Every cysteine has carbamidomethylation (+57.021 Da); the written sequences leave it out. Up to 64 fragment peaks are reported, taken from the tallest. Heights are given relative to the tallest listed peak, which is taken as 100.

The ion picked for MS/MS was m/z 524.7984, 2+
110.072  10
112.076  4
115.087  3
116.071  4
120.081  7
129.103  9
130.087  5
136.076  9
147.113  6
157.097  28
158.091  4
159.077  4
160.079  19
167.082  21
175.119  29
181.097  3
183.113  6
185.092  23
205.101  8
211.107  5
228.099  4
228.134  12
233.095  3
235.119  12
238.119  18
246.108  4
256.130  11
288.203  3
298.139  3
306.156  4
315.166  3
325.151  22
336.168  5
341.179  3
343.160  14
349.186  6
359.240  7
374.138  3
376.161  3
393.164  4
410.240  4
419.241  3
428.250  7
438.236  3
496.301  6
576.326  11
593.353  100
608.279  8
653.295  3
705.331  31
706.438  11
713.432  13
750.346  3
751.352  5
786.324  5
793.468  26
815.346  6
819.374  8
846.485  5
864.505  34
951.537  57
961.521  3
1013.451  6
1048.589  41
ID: PSASLPHALR
Confidence: 0.99
PTMs: none; Monoisotopic mass: 1047.5825 Da; Share of listed intensity explained: 70%; Bonds covered: 9 of 9; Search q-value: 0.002; Protein: Elongation factor 1-beta' (LOC118271654, A0A2H1WH12); Cleavage: one end was not made by the enzyme; Order not fixed by the main ion series: none
Annotated peaks: 110.072 immonium H; 157.097 a2; 158.091 y1-NH3; 159.077 internal-SA; 167.082 b2-H2O; 175.119 y1; 185.092 b2; 228.099 internal-SAS-H2O; 228.134 a3; 235.119 internal-PH; 238.119 b3-H2O; 246.108 internal-SAS; 256.130 b3; 288.203 y2; 306.156 internal-PHA; 315.166 a4; 325.151 b4-H2O; 343.160 b4; 359.240 y3; 419.241 internal-LPHA; 438.236 b5-H2O; 496.301 y4; 576.326 y5-NH3; 593.353 y5; 706.438 y6; 793.468 y7; 864.505 y8; 951.537 y9; 1048.589 p

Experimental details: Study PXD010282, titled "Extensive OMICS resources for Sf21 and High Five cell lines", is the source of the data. The study's record names Spodoptera frugiperda and Trichoplusia ni. Conditions of this sample: strain: Sf21; material: cells; extract: tryptic peptides, high pH reversed-phase prefractionated; method: MaxQuant Andromeda peak list, HCD FTMS. enzyme=trypsin. Charge deconvolution was applied to those fragments whose charge was readable.